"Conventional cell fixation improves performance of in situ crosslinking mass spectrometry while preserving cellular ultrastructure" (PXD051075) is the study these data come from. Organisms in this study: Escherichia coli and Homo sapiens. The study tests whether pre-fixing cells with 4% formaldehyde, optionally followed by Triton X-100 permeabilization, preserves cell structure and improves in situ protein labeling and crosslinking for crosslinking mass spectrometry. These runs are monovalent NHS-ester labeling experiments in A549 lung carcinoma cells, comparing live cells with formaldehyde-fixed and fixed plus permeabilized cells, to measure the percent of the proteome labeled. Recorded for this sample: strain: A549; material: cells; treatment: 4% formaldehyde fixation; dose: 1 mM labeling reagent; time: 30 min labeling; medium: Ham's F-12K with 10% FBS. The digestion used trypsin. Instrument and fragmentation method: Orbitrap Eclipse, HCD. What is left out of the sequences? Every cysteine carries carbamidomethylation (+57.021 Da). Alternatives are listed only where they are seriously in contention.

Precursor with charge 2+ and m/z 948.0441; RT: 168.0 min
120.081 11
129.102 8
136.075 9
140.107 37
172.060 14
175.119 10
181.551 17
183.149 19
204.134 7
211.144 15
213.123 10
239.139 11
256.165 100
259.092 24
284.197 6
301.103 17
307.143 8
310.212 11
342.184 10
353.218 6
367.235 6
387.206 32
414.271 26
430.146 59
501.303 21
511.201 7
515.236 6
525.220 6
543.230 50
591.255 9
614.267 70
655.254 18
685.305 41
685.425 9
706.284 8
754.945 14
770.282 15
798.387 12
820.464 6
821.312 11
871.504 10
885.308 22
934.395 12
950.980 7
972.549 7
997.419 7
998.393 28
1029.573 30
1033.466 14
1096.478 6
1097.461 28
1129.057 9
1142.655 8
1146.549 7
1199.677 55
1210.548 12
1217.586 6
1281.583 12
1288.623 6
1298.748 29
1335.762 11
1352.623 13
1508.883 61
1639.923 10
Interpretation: AK(prop)MPIVGLGTWK(prop)SPLGK (0.90)
Modified residues: propionylation on K2 and propionylation on K12 | Calculated monoisotopic mass: 1894.0750 Da | Protein: Aldo-keto reductase family 1 member B10 (AKR1B10, O60218) | Position in protein: 11-27 | Observed mass: 1894.074 Da | Order not shown by the fragments: A1-K2, P4-I5, P14-L15, G16-K17
Matched peaks: 204.13 y(2), 414.27 y(4), 501.30 y(5), 685.43 y(6), 871.50 y(7), 972.55 y(8), 1029.57 y(9), 1142.66 y(10), 1199.68 y(11), 1298.75 y(12), 1508.88 y(14), 754.95 y(14)++, 1639.92 y(15), 820.46 y(15)++, 256.17 b(2), 387.21 b(3), 129.10 y(1)-H2O, 239.14 b(2)-NH3, 310.21 internal-PIV, 342.18 internal-MPI, 367.24 internal-PIVG